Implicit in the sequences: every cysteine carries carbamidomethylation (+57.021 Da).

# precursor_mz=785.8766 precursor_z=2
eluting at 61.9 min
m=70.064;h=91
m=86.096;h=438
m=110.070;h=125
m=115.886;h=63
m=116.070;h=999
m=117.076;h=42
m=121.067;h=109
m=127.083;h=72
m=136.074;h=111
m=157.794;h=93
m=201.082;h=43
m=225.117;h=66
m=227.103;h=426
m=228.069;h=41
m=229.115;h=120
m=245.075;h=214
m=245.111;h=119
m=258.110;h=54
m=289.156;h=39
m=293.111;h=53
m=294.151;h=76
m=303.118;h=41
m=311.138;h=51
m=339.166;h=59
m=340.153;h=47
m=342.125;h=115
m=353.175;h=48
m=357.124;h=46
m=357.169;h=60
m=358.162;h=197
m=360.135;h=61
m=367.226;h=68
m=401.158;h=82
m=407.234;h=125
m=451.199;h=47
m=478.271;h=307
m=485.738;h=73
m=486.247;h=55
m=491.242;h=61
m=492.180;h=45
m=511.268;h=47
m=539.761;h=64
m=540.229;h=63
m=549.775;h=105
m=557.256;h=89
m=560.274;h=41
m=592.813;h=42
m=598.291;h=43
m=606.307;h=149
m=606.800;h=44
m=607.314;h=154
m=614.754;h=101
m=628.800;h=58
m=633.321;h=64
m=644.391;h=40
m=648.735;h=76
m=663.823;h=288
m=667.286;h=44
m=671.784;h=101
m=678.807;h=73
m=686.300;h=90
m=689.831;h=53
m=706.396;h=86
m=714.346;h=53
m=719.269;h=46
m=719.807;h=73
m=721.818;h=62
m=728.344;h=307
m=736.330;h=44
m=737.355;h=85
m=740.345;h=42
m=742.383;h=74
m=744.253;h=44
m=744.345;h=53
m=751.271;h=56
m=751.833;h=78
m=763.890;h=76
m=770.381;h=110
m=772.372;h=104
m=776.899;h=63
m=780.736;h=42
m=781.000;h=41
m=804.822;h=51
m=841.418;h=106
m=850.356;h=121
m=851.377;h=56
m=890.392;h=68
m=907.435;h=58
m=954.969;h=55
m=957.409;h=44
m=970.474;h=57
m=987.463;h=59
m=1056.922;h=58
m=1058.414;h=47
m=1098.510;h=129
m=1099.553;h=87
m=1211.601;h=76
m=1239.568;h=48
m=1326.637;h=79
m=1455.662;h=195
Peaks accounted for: 70.064 imm P; 86.096 imm L/I; 110.070 imm H; 116.070 y1; 136.074 imm Y; 227.103 y2-H2O; 229.115 internal LD; 245.075 internal DE; 245.111 y2; 258.110 internal EQ; 293.111 internal EY; 294.151 b3; 342.125 y3-H2O; 358.162 internal LDE; 360.135 y3; 407.234 b4; 478.271 b5; 485.738 b9 2+; 549.775 b10 2+; 606.307 b11 2+; 607.314 b6; 663.823 b12 2+; 728.344 b13 2+; 742.383 a7; 770.381 b7; 841.418 b8; 970.474 b9; 1098.510 b10; 1211.601 b11; 1326.637 b12; 1455.662 b13
Top candidate: GVHIAEYAEQLDEP - 99%
PTMs: none
Chemical formula: C69H103N17O25
Precursor error: +4.8 ppm
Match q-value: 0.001
Protein match: Large ribosomal subunit protein uL18 (rpl18, P50561)
Protein positions: 145-158
Observed mass: 1569.739 Da
Termini: one end was not made by the enzyme
Order not shown by the fragments: G1-H3

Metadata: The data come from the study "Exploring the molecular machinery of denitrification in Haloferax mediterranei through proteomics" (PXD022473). Organism(s): Haloferax mediterranei ATCC 33500. Sample details: strain: R-4 (ATCC 33500); material: membrane fraction (detergent micelles); genotype: wild type; treatment: anaerobic with 50 mM nitrate (denitrifying); time: 6 days anaerobic incubation; medium: 20% salt water with 0.5% yeast extract; extract: Triton X-100 solubilised membrane proteins; method: reversed-phase peptide LC, positive ESI QTOF, Auto MS/MS. Proteolytic enzyme: trypsin. Which fragmentation method? CID.